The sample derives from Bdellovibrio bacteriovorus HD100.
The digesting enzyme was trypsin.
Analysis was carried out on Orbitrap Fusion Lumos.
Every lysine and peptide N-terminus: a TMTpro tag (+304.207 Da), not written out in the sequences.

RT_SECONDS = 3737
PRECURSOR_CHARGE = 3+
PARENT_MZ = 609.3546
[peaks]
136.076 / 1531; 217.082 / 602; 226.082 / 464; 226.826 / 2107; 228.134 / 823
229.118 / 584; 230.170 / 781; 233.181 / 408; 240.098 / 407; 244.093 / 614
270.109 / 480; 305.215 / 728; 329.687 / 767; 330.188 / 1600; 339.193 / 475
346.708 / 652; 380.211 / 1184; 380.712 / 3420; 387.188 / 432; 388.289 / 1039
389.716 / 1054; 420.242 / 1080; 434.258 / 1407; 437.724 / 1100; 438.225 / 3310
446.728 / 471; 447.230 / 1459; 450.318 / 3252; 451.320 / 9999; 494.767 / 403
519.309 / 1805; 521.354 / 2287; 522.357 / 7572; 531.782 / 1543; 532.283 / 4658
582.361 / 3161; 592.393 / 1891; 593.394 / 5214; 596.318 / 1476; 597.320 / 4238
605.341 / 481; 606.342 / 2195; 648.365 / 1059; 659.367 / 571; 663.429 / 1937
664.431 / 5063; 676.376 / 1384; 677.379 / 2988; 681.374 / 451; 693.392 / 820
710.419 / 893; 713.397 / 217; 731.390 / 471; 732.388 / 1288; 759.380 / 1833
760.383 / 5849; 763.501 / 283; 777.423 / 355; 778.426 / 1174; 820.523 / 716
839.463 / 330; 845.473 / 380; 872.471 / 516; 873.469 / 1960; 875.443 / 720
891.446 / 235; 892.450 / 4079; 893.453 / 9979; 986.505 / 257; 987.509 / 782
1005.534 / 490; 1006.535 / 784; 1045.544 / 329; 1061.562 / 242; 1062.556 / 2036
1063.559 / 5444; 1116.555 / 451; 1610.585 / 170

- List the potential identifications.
  DVSATDLGVAAAK
P(correct): 99%

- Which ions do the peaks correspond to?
  internal-TD (217.082) | internal-GVA (228.134) | internal-DL (229.118) | cleaved tag (305.215) | internal-TDLG (387.188) | b1 (420.242) | y1 (451.320) | b2 (519.309) | y2 (522.357) | y3 (593.394) | b3 (606.342) | b4-H2O (659.367) | y4 (664.431) | b4 (677.379) | y5 (763.501) | b5 (778.426) | y6 (820.523) | b6-H2O (875.443) | b6 (893.453) | b7 (1006.535) | b8-H2O (1045.544) | b8 (1063.559)
Further peaks fit a co-eluting peptide: EYYLNEQMK (3+, m/z 609.33): y2 (582.361) | b2 (597.320) | y3 (710.419) | b3 (760.383) | y4 (839.463) | b4 (873.469) | b5 (987.509) | b6 (1116.555)